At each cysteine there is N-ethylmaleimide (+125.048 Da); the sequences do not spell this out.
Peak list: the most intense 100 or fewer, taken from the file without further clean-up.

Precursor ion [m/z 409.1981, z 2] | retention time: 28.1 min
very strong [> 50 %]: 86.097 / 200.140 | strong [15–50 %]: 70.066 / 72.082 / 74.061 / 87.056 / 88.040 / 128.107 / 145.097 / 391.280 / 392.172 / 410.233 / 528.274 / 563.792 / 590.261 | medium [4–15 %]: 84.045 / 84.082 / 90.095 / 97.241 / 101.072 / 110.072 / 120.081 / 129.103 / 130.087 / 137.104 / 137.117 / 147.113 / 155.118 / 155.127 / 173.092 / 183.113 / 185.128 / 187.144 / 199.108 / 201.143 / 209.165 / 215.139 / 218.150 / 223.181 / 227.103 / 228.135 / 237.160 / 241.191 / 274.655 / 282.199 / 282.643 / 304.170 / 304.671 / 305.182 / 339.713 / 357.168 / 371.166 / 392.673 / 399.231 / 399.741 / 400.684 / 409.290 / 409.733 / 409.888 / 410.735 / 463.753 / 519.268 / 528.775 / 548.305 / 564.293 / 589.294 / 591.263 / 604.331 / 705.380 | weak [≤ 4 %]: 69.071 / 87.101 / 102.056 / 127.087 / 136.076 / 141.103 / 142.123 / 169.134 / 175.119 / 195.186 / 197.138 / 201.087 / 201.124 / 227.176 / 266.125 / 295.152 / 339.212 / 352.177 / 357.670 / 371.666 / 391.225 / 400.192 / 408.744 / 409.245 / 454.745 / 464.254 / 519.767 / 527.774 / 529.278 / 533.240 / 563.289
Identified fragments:
84.082,imm K-NH3
86.097,imm L/I
87.056,a1
87.101,imm L/I M+1
129.103,y1-H2O
130.087,y1-NH3
147.113,y1
200.140,a2
201.124,y2-NH3
201.143,a2 M+1
218.150,y2
228.135,b2
305.182,y3
352.177,y6++
400.192,precursor-H2O++
400.684,precursor-NH3++
533.240,y4
590.261,y5
591.263,y5 M+1
Peptide call: NLGCSAK
Confidence in the match: 99%
Modified residues: only the fixed ones | Formula: C33H56N10O12S | Calculated monoisotopic mass: 816.3800 Da | Error: +2.0 ppm | Share of listed intensity explained: 31% | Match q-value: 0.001

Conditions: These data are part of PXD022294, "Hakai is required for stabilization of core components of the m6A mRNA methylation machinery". The sample was prepared from Drosophila melanogaster. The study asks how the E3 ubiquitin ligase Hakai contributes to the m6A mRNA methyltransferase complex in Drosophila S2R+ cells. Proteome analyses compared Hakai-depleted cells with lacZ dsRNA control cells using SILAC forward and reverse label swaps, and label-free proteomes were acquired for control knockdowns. Conditions of this sample: strain: S2R+; material: cells; silac mix: Hakai knockdown (heavy) vs lacZ control knockdown (light), forward. The proteins were cleaved with trypsin. The fragmentation method was HCD, and the measurements were made on Q Exactive Plus.